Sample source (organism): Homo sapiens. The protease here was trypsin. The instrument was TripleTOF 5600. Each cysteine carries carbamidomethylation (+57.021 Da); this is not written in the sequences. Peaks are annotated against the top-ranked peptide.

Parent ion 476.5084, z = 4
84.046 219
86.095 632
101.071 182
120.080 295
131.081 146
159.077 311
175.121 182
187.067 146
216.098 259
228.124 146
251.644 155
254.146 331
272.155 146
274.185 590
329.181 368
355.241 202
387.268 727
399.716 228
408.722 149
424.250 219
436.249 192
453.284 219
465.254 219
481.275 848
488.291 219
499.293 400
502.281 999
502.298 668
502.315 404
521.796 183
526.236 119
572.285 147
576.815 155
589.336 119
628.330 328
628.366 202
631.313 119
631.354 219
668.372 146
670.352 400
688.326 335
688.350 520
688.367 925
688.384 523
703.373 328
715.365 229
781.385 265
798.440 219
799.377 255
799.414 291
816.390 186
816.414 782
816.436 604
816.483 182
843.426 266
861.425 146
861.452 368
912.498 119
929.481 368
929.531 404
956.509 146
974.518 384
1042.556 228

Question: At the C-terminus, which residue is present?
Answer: Arginine (R)

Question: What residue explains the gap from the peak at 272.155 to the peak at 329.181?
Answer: Observed difference: 57.026. Matching residue: glycine (G). Residue mass: 57.021.

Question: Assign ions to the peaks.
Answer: {"175.121": "y1", "274.185": "y2", "387.268": "y3", "502.298": "y4", "631.354": "y5", "688.367": "y6", "816.414": "y7", "408.722": "y7^2", "465.254": "y8^2", "521.796": "y9^2", "816.436": "y15^2", "159.077": "b2", "272.155": "b3", "329.181": "b4", "499.293": "b6", "861.452": "b9", "974.518": "b10", "670.352": "y6-H2O", "399.716": "y7-H2O^2", "576.815": "y10-H2O^2", "254.146": "b3-H2O", "481.275": "b6-H2O", "715.365": "b8-H2O", "843.426": "b9-H2O", "956.509": "b10-H2O", "131.081": "a2", "216.098": "internal-SQ", "84.046": "Imm-E-H2O", "86.095": "Imm-L/I", "101.071": "Imm-Q", "120.080": "Imm-F"}

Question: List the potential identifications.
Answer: GTLGGLFSQILQGEDIVR
Posterior probability: 99%
Alternatives: none close